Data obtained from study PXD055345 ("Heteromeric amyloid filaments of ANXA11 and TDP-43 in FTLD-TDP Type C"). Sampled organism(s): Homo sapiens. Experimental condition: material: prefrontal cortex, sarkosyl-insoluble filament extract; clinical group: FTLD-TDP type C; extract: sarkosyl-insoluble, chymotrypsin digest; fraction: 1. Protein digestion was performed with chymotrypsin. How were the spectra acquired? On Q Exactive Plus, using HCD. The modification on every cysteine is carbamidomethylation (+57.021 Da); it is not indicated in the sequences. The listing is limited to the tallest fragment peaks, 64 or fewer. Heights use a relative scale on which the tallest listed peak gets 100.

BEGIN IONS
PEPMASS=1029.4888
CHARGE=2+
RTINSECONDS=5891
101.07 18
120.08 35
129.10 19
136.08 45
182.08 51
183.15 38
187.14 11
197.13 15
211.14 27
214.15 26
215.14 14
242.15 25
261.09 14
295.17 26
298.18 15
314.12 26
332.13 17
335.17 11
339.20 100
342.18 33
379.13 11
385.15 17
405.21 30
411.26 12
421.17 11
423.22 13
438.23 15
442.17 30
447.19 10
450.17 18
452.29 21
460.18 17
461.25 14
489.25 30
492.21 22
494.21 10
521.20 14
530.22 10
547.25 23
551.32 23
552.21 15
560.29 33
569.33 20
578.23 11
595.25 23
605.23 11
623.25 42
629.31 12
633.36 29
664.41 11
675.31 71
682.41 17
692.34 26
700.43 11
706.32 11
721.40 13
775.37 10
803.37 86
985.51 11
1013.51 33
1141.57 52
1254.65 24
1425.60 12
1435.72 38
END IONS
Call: EMAAGYPPFFADQPIQIY
Posterior probability: 0.90
Modifications: none | Calculated monoisotopic mass: 2056.9605 Da | Error: +1.3 ppm | Explained intensity: 52% | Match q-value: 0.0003 | Residues the ladder does not order: E1-M2, A4-G5, P7-Q13, P14-I15
Peak labels: 101.07 is immonium Q, 120.08 is immonium F, 136.08 is immonium Y, 182.08 is y(1), 261.09 is b(2), 295.17 is y(2), 314.12 is b(3)-H2O, 332.13 is b(3), 339.20 is internal-QPI, 342.18 is internal-PPF, 385.15 is b(4)-H2O, 405.21 is y(3)-H2O, 423.22 is y(3), 442.17 is b(5)-H2O, 452.29 is internal-PIQI, 460.18 is b(5), 489.25 is internal-PPFF, 560.29 is internal-PPFFA, 595.25 is a(6), 605.23 is b(6)-H2O, 623.25 is b(6), 633.36 is y(5), 675.31 is internal-PPFFAD, 706.32 is internal-PFFADQ, 1425.60 is b(13), 1435.72 is y(12)